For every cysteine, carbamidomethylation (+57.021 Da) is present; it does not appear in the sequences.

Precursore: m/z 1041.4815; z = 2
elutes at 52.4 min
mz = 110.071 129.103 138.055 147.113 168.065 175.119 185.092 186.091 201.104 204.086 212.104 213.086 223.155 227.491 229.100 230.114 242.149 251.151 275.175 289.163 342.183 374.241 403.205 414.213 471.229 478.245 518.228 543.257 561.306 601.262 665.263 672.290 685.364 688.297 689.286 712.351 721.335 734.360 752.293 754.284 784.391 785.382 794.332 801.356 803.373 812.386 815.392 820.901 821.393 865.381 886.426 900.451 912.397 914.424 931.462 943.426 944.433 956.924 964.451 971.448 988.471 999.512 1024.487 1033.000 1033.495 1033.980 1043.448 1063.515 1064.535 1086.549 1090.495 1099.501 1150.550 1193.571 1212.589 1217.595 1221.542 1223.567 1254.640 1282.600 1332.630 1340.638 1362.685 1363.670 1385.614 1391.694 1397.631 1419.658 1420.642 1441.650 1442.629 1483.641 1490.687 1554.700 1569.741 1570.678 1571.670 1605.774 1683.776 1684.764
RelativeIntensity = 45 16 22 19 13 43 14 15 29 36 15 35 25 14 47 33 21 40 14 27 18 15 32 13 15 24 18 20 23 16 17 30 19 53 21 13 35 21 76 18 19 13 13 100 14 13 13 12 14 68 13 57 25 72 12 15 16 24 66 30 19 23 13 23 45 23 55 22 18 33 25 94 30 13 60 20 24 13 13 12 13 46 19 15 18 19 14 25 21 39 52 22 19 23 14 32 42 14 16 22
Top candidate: AVPMIEGYMFEEHEMLR (probable)
Mods: none | Elemental formula: C92H140N22O27S3 | Error: +3.1 ppm | Share of listed intensity explained: 12% | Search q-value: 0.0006 | Source protein: Protein unc-45 homolog A (UNC45A, A0AAA9T3T4) | Position in protein: 922-938 | Neutral mass: 2080.948 Da
Marked peaks: 110.07: imm(H); 175.12: y1; 943.43: y7; 944.43: y7 iso1; 1090.50: y8; 1221.54: y9; 1397.63: b12; 1441.65: y11; 1570.68: y12; 1571.67: y12 iso1; 1683.78: y13
Likely interfering peptide: HLYEEELGQLQTQASDMSVVLSM[Oxidation]DNNR [z=3] - 251.15: b2; 289.16: y2; 403.21: y3; 414.21: b3; 543.26: b4; 865.38: y7; 914.42: b7; 964.45: y8; 971.45: b8; 1150.55: y10; 1212.59: b10; 1554.70: y14

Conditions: The biological source of the sample is Bos taurus. Conditions of this sample: strain: Holstein; material: rumen epithelium. Cleavage enzyme: trypsin. Spectra were acquired by HCD fragmentation; the instrument was Q Exactive HF.